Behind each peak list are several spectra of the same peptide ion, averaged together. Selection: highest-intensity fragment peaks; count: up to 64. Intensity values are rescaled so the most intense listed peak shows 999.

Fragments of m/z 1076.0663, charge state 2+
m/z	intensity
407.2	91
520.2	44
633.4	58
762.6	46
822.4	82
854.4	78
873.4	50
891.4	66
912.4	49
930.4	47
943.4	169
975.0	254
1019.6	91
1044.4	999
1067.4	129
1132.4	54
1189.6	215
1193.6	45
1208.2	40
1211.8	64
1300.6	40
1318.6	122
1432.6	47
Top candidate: SDLEM[+15.9949]QIEGLKEELIFLK (99%)
PTMs: oxidation on M5
Calculated monoisotopic mass: 2150.1181 Da
Intensity explained: 42%
Order not shown by the fragments: S1-D2, L3-E4, M5-I7, G9-L10, F16-K18
What each peak is:
y3 407.2
y4 520.2
y5 633.4
y6 762.6
y14(2+) 854.4
y7-18 873.4
y7 891.4
y16(2+) 975.0
y8 1019.6
b10 1132.4
y10 1189.6
y11-18 1300.6
y11 1318.6

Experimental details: The sample was obtained from Danio rerio. Tandem mass spectra were obtained by CID. Fragment tolerance: 0.5 m/z.